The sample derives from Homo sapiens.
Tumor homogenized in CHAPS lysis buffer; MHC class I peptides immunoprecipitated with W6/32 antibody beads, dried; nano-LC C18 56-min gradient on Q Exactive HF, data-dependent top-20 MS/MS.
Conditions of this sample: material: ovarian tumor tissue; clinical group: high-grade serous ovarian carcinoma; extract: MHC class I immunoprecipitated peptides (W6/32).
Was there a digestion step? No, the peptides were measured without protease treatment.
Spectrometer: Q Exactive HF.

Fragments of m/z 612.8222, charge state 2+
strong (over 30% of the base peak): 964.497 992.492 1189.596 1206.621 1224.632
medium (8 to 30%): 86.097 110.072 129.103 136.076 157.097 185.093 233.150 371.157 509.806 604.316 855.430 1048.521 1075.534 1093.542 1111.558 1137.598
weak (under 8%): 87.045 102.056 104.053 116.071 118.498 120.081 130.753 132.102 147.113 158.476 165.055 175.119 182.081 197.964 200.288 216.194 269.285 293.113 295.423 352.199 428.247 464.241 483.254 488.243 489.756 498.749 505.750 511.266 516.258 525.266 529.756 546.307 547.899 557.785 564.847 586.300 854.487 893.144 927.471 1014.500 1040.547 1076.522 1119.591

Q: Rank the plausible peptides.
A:
1. SPADLRTNHTL (confidence 0.99)

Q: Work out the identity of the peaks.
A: [(86.10, "immonium L/I"), (110.07, "immonium H"), (132.10, "y1"), (157.10, "a2"), (185.09, "b2"), (233.15, "y2"), (352.20, "y3-18"), (371.16, "b4"), (854.49, "y7"), (855.43, "b8"), (964.50, "a9"), (992.49, "b9"), (1040.55, "y9"), (1075.53, "b10-18"), (1076.52, "b10-17"), (1093.54, "b10"), (1119.59, "y10-18"), (1137.60, "y10"), (1224.63, "prec")]

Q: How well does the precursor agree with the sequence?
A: The calculated value is m/z 612.8202, and the resulting error is +3.3 ppm.

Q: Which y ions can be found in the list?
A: y1, y2, y7, y9 and y10.

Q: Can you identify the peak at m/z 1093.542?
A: m/z 1093.542 is due to b10, that is, the first 10 residues (SPADLRTNHT), charge 1+.

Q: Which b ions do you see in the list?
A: b2, b4, b8, b9 and b10.